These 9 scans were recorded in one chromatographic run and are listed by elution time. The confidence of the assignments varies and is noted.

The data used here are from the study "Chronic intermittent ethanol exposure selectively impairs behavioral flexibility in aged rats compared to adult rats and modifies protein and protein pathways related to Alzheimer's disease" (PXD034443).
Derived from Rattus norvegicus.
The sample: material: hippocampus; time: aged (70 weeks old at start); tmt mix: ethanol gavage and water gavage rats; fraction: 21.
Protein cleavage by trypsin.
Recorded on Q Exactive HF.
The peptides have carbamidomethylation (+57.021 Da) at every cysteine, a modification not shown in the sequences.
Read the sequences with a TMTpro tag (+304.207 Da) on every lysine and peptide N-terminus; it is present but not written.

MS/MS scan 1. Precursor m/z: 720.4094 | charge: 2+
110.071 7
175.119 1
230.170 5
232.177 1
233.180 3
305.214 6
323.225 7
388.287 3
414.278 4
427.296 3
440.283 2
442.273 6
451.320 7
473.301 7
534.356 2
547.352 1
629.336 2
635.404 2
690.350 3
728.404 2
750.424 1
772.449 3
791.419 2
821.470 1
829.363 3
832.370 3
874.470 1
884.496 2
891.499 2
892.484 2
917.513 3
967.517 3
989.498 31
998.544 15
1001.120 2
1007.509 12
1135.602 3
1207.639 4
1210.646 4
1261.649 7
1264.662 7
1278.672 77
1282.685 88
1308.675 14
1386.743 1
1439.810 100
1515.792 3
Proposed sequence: HPELADK + a sodium ion in place of a proton (+21.982 Da) (site open)
Estimated confidence: probable, 90%
Measured neutral mass: 1438.804 Da
Fragment ions: y(1) (451.320), y(4) (772.449), y(6) (998.544), b(1) (442.273), b(6) (989.498), a(1) (414.278), parent (1439.810), immonium H (110.071), tag ion (305.214)

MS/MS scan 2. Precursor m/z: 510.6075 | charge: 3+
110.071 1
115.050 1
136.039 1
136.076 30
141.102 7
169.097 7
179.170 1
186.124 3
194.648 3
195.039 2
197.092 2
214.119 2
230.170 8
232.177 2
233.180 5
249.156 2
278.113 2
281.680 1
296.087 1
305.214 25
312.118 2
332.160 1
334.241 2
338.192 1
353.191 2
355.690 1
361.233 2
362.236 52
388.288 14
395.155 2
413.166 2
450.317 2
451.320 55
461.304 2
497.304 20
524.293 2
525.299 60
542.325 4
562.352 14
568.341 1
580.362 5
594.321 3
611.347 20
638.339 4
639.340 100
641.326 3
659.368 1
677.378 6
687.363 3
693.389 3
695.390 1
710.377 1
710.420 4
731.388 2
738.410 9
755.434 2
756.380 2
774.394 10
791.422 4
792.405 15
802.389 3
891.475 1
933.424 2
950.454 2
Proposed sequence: GYNVN(-nh3)DEK
Estimated confidence: probable, 90%
Elemental formula: C55[13C]14H106N12[15N]4O22
Calculated monoisotopic mass: 1528.8019 Da
Measured neutral mass: 1528.801 Da
Residues whose order the peaks leave open: none
Fragment ions: y(1) (451.320), y(2) (580.362), y(3) (695.390), y(4) (792.405), y(5) (891.475), b(1) (362.236), b(2) (525.299), b(3) (639.340), b(4) (738.410), b(6) (950.454), y(2)-18 (562.352), y(2)-18(2+) (281.680), y(3)-18 (677.378), y(4)-18 (774.394), b(6)-17 (933.424), a(1) (334.241), a(2) (497.304), a(3) (611.347), a(4) (710.420), VN(-nh3)-28 internal (169.097), NV-28 internal (186.124), VN(-nh3) internal (197.092), NV internal (214.119), YN internal (278.113), VN(-nh3)D internal (312.118), immonium Y (136.076), tag ion (305.214)

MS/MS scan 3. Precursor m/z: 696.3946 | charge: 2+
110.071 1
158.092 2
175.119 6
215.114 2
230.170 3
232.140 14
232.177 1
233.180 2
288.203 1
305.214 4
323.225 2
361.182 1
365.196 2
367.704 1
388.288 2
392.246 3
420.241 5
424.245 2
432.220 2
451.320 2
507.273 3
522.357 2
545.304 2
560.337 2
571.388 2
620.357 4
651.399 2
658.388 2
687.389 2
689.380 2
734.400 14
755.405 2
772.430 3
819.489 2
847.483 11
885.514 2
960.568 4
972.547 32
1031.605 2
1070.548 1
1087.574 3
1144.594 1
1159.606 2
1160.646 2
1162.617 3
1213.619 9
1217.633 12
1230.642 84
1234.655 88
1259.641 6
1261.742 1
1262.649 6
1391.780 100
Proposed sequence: DSINILAEGR
Estimated confidence: confident, 99%
Elemental formula: C53[13C]7H103N15[15N]2O20
Calculated monoisotopic mass: 1390.7741 Da
Measured neutral mass: 1390.775 Da
Residues whose order the peaks leave open: none
Fragment ions: y(1) (175.119), y(2) (232.140), y(3) (361.182), y(4) (432.220), y(5) (545.304), y(6) (658.388), y(7) (772.430), y(8) (885.514), y(9) (972.547), b(1) (420.241), b(2) (507.273), b(3) (620.357), b(4) (734.400), b(5) (847.483), b(6) (960.568), b(7) (1031.605), b(8) (1160.646), y(1)-17 (158.092), y(2)-17 (215.114), y(7)-17 (755.405), a(1) (392.246), a(5) (819.489), parent-18(2+) (687.389), parent (1391.780), tag ion (305.214)

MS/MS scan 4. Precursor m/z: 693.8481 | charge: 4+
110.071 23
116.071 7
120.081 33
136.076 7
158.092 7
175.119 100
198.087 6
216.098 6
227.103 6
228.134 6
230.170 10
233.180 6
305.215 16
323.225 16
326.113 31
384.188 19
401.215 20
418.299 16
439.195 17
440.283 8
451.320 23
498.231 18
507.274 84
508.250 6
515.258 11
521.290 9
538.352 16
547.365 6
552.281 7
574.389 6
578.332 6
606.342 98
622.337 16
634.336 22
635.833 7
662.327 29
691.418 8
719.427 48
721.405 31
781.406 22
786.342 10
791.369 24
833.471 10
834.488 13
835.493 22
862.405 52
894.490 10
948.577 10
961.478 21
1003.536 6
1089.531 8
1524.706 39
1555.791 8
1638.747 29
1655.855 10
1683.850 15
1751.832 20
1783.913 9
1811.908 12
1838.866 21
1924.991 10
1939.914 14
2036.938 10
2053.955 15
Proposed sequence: unknown
Measured neutral mass: 2771.363 Da

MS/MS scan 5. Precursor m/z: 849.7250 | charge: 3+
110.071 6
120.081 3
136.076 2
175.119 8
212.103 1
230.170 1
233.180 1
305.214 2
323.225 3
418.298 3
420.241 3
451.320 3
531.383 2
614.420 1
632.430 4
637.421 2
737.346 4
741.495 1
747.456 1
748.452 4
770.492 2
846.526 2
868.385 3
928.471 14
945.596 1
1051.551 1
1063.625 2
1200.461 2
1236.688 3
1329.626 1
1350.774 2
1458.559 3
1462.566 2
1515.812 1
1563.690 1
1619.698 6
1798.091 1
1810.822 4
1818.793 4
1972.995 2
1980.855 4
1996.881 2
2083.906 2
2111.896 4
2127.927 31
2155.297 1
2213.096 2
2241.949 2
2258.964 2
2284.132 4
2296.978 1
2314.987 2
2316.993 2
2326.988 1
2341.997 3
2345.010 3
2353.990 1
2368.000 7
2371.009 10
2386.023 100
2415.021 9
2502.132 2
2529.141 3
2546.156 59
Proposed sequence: DMGEMVTQGQTDAQYMFLR + a sodium ion in place of a proton (+21.982 Da) (site open)
Estimated confidence: possible, 40%
Measured neutral mass: 2546.153 Da
Fragment ions: y(1) (175.119), y(7) (928.471), y(15) (1810.822), y(17) (1996.881), y(18) (2127.927), b(1) (420.241), b(4) (737.346), b(5) (868.385), b(12) (1619.698), b(14) (1818.793), y(13)-17 (1563.690), b(17)-18 (2241.949), immonium F (120.081), immonium Y (136.076), tag ion (305.214)

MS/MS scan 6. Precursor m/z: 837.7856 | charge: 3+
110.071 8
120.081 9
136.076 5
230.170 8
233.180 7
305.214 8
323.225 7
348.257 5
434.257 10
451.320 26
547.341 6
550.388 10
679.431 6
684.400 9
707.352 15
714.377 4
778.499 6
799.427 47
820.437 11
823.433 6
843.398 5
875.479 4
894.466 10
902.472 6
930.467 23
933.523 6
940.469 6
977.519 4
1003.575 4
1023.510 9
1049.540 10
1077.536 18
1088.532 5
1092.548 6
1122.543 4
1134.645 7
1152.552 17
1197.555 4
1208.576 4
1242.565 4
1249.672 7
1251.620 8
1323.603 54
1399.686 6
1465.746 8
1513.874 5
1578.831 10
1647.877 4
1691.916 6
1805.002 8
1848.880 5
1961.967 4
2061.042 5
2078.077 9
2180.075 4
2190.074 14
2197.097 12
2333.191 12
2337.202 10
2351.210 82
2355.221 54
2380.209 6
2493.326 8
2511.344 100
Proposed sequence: EASDIILTDDNFTSIVK, carrying a sodium ion in place of a proton (+21.982 Da) at an undetermined site
Estimated confidence: probable, 90%
Measured neutral mass: 2510.335 Da
Fragment ions: y(1) (451.320), y(2) (550.388), y(8) (1249.672), y(10) (1465.746), y(11) (1578.831), y(12) (1691.916), y(13) (1805.002), y(16) (2078.077), b(1) (434.257), b(4) (707.352), b(5) (820.437), b(6) (933.523), b(10) (1399.686), b(14) (1848.880), b(15) (1961.967), b(16) (2061.042), parent (2511.344), immonium F (120.081), tag ion (305.214)

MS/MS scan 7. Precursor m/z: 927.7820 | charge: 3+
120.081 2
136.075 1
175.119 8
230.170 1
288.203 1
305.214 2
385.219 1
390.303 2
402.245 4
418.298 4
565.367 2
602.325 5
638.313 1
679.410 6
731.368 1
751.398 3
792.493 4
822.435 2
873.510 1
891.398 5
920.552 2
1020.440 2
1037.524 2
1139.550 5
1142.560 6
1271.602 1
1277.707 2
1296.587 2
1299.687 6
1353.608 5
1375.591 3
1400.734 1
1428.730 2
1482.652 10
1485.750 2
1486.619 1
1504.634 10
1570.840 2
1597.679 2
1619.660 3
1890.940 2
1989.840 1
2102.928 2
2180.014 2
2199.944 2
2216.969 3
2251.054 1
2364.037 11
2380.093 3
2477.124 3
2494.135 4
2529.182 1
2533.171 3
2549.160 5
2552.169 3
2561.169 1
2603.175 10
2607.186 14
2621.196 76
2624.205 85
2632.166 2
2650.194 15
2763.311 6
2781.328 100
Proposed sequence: IFNIQLEDEGLYECEAENIR, carrying a sodium ion in place of a proton (+21.982 Da) at an undetermined site
Estimated confidence: probable, 90%
Measured neutral mass: 2780.324 Da
Fragment ions: y(1) (175.119), y(2) (288.203), y(3) (402.245), y(5) (602.325), y(6) (731.368), y(7) (891.398), y(8) (1020.440), y(10) (1296.587), y(11) (1353.608), y(12) (1482.652), y(13) (1619.660), y(16) (1989.840), y(17) (2102.928), y(18) (2216.969), y(19) (2364.037), b(1) (418.298), b(2) (565.367), b(3) (679.410), b(4) (792.493), b(5) (920.552), b(8) (1299.687), b(9) (1428.730), b(10) (1485.750), b(13) (1890.940), b(15) (2180.014), b(16) (2251.054), b(17) (2380.093), b(18) (2494.135), y(3)-17 (385.219), y(18)-17 (2199.944), b(18)-17 (2477.124), a(1) (390.303), a(9) (1400.734), parent (2781.328), immonium F (120.081), immonium Y (136.075), tag ion (305.214)

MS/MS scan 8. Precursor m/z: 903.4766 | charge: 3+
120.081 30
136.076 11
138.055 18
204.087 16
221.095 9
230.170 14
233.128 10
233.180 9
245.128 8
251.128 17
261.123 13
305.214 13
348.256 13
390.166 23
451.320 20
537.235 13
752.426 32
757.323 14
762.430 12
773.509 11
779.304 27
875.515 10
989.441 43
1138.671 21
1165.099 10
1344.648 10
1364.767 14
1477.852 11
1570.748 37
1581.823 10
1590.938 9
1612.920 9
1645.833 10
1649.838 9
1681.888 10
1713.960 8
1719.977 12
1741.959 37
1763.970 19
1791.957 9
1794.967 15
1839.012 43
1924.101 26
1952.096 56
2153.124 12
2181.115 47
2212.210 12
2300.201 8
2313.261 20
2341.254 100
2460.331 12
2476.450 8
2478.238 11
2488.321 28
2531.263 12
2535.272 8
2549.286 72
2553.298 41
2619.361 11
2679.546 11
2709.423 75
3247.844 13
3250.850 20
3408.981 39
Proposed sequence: TNGKEPELLEPIPYEFMA and a sodium ion in place of a proton (+21.982 Da), position not fixed by the fragments
Estimated confidence: probable, 90%
Measured neutral mass: 2707.408 Da
Fragment ions: y(2) (221.095), y(6) (757.323), y(11) (1344.648), y(13) (1570.748), b(5) (1138.671), b(7) (1364.767), b(8) (1477.852), b(9) (1590.938), b(10) (1741.959), b(11) (1839.012), b(12) (1952.096), b(14) (2212.210), b(15) (2341.254), b(16) (2488.321), b(17) (2619.361), a(10) (1713.960), a(12) (1924.101), a(15) (2313.261), a(16) (2460.331), PYE internal (390.166), PYEF internal (537.235), immonium F (120.081), immonium Y (136.076), tag ion (305.214)

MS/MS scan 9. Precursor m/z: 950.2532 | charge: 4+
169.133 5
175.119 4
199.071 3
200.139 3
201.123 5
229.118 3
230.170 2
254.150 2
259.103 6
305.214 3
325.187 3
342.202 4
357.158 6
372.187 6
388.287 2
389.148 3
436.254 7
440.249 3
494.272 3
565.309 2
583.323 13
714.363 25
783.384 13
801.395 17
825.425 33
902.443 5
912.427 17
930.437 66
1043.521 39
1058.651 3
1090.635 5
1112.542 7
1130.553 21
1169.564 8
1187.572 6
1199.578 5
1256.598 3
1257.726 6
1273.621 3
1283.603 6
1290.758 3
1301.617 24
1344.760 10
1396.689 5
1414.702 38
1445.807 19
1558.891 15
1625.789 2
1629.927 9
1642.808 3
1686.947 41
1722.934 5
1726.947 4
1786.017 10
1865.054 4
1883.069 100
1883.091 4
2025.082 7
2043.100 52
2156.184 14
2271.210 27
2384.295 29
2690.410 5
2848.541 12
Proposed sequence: MFMSELSGNIIDICPVGALTSKPYAFTAR
Estimated confidence: confident, 99%
Elemental formula: C158[13C]14H275N37[15N]4O48S3
Calculated monoisotopic mass: 3796.9851 Da
Measured neutral mass: 3796.984 Da
Residues whose order the peaks leave open: P23-Y24, F26-A28
Fragment ions: y(1) (175.119), y(4) (494.272), y(5) (565.309), y(7) (825.425), y(8) (1257.726), y(9) (1344.760), y(10) (1445.807), y(11) (1558.891), y(12) (1629.927), y(13) (1686.947), y(14) (1786.017), y(15) (1883.069), y(16) (2043.100), y(17) (2156.184), y(18) (2271.210), y(19) (2384.295), b(1) (436.254), b(2) (583.323), b(3) (714.363), b(4) (801.395), b(5) (930.437), b(6) (1043.521), b(7) (1130.553), b(8) (1187.572), b(9) (1301.617), b(10) (1414.702), b(12) (1642.808), y(15)-18 (1865.054), y(16)-18 (2025.082), b(4)-18 (783.384), b(5)-18 (912.427), b(7)-18 (1112.542), b(8)-18 (1169.564), b(9)-18 (1283.603), b(10)-18 (1396.689), b(12)-17 (1625.789), a(5) (902.443), a(9) (1273.621), LS internal (201.123), ID internal (229.118), PVG internal (254.150), SGN internal (259.103), PVGA internal (325.187), IID internal (342.202), CPV internal (357.158), LSGN internal (372.187), DIC internal (389.148), tag ion (305.214)